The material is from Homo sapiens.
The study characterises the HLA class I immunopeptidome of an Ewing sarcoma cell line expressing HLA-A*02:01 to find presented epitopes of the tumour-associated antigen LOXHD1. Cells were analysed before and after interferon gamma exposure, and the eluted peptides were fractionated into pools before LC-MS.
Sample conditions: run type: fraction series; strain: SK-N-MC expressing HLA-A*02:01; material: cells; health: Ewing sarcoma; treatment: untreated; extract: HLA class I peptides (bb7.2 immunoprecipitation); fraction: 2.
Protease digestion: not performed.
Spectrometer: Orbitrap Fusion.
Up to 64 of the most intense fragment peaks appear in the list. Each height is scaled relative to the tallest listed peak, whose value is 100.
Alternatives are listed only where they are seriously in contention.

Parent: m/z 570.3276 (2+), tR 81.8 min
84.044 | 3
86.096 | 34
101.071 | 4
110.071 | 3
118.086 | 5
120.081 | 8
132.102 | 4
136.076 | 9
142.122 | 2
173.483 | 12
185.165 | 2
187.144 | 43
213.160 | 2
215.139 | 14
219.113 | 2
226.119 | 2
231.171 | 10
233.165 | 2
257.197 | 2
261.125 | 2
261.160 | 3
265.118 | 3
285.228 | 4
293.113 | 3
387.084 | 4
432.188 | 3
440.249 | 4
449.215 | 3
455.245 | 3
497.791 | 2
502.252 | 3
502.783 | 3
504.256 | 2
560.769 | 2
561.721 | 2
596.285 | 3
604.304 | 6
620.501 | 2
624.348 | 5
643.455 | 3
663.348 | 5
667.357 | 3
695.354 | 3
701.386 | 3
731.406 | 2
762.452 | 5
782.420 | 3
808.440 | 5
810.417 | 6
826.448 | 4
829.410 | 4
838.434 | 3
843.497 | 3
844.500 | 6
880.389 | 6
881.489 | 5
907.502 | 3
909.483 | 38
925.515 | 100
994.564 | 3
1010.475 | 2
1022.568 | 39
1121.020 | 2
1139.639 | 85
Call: TIYERFVLV (confidence 99%)
Modifications: none
Formula: C55H86N12O14
Calculated mass: 1138.6386 Da
Error: +1.8 ppm
Matched intensity: 62%
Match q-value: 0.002
Protein: Crooked neck-like protein 1 (CRNKL1, Q9BZJ0)
Organism: Homo sapiens
Measured neutral mass: 1138.641 Da
Residues the ladder does not order: T1-I2, E4-R5
Ions assigned:
84.044 → immonium E-H2O
86.096 → immonium L/I
118.086 → y1
120.081 → immonium F
136.076 → immonium Y
187.144 → a2
213.160 → y2-H2O
215.139 → b2
231.171 → y2
265.118 → int YE-CO
293.113 → int YE
449.215 → int YER
455.245 → b7++
502.783 → b8-H2O++
596.285 → int YERF
663.348 → b5
762.452 → y6
782.420 → a6
810.417 → b6
881.489 → a7
907.502 → y7-H2O
909.483 → b7
925.515 → y7
1022.568 → b8